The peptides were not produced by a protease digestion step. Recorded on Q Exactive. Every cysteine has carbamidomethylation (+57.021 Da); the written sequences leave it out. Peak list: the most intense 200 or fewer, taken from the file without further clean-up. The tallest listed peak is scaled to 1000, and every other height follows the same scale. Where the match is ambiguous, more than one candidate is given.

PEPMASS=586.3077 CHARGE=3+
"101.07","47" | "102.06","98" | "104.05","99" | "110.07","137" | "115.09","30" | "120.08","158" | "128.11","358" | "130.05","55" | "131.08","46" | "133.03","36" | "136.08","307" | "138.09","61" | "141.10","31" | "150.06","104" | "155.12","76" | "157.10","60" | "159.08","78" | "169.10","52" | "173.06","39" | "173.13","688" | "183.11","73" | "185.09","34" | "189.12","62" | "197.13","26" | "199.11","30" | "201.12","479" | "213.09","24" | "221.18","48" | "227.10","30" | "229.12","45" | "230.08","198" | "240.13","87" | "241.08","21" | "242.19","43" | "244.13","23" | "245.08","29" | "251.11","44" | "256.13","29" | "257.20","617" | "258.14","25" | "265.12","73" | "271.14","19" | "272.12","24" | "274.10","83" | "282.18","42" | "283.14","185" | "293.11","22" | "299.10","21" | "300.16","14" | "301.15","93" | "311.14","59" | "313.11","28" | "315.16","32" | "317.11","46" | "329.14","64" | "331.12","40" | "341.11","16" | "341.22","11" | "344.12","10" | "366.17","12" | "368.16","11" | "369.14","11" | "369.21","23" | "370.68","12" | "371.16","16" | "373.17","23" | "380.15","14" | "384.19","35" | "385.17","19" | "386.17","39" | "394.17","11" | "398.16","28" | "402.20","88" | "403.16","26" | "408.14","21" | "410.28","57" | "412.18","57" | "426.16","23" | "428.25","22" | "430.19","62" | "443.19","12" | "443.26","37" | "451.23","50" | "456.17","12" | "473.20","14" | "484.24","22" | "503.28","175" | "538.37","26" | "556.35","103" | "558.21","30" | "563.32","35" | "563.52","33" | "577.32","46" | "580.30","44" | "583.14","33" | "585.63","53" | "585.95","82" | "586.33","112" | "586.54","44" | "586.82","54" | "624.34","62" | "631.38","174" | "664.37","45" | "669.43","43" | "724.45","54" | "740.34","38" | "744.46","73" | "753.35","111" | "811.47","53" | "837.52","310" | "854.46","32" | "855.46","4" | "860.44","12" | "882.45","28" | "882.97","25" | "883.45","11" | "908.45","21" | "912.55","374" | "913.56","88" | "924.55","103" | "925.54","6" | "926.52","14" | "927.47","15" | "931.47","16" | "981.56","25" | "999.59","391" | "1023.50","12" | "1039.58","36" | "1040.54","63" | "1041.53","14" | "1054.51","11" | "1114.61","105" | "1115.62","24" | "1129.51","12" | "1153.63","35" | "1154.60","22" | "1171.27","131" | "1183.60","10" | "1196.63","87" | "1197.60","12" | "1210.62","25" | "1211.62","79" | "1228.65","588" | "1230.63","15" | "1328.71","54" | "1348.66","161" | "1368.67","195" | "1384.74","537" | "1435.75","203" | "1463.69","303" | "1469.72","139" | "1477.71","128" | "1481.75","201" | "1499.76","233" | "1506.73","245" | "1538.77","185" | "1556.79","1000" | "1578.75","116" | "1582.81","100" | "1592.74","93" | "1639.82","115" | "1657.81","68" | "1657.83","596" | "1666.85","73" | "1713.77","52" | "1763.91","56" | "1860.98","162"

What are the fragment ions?
189.12: y2, 503.28: y5, 631.38: y6, 744.46: y7, 912.55: y9, 999.59: y10, 1114.61: y11, 1228.65: y12, 664.37: y13²⁺, 1384.74: y14, 1499.76: y15, 1556.79: y16, 1657.83: y17, 201.12: b2, 258.14: b3, 373.17: b4, 430.19: b5, 981.56: y10-H2O, 1211.62: y12-NH3, 1481.75: y15-H2O, 1538.77: y16-H2O, 1639.82: y17-H2O, 183.11: b2-H2O, 240.13: b3-H2O, 412.18: b5-H2O, 1435.75: b15-H2O, 173.13: a2, 402.20: a5, 580.30: prec-H2O³⁺, 131.08: int TG-CO, 141.10: int PA-CO, 157.10: int GV, 159.08: int TG, 169.10: int PA, 173.06: int GD, 185.09: int SP, 229.12: int DI, 230.08: int ND, 242.19: int LK, 256.13: int SPA, 257.20: int KK, 271.14: int GVN, 272.12: int DGV, 274.10: int TGD, 282.18: int PAL, 299.10: int NDS-H2O, 300.16: int ADI, 315.16: int KAD, 317.11: int NDS, 329.14: int VND, 331.12: int TGDG, 369.21: int SPAL, 371.16: int DSPA, 386.17: int DGVN, 428.25: int KADI, 443.26: int KKAD, 538.37: int PALKK

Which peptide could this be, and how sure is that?
VTGDGVNDSPALKKADIG
How sure: very high
Alternatives: none close

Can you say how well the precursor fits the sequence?
The calculated m/z equals 586.3074; accordingly, the error equals +0.6 ppm.

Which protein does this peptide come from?
Sodium/potassium-transporting ATPase subunit alpha-1 (Atp1a1, Q8VDN2), residues 714 to 731; the same sequence is also encoded elsewhere (other genes: 5).

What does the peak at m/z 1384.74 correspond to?
m/z 1384.74 is labelled y14, which refers to the last 14 residues (GVNDSPALKKADIG), charge 1+.